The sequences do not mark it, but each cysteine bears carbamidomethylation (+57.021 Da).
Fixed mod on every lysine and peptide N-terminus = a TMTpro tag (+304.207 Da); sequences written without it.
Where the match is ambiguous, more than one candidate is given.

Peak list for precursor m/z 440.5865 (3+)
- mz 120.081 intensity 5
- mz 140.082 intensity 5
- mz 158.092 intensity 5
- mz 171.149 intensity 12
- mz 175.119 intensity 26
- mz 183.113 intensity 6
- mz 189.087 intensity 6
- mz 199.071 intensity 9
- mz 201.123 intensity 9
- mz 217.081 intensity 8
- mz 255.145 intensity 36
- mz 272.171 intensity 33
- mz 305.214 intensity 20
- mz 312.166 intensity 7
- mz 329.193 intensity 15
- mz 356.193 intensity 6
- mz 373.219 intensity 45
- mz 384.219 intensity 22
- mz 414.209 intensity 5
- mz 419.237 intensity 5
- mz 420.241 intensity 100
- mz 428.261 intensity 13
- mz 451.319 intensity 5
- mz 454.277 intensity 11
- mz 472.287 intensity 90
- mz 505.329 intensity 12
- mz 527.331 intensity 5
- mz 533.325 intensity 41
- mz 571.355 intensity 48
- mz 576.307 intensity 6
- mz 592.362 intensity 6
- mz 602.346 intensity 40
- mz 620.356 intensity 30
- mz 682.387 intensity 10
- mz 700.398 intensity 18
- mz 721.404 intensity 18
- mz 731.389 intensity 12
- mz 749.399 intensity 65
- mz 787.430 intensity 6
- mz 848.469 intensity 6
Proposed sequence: DISEVVTPR
Conf.: firm
Other contenders: none found
Modifications: only the fixed ones; Precursor error: -3.1 ppm; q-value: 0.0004; From protein: Complement factor B (CFB, P00751); Protein's organism: Homo sapiens; Neutral mass: 1318.738 Da
Identified fragments:
158.092 → y1-NH3
175.119 → y1
183.113 → internal IS-H2O
189.087 → internal SE-CO
199.071 → internal SE-H2O
201.123 → internal IS
217.081 → internal SE
255.145 → y2-NH3
272.171 → y2
305.214 → cleaved tag
356.193 → y3-NH3
373.219 → y3
420.241 → b1
454.277 → y4-H2O
472.287 → y4
505.329 → a2
533.325 → b2
571.355 → y5
592.362 → a3
602.346 → b3-H2O
620.356 → b3
682.387 → y6-H2O
700.398 → y6
721.404 → a4
731.389 → b4-H2O
749.399 → b4
787.430 → y7
848.469 → b5

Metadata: Sample organism: Homo sapiens. Cleavage enzyme: trypsin. Tandem mass spectra were obtained on Orbitrap Exploris 480 by means of HCD fragmentation.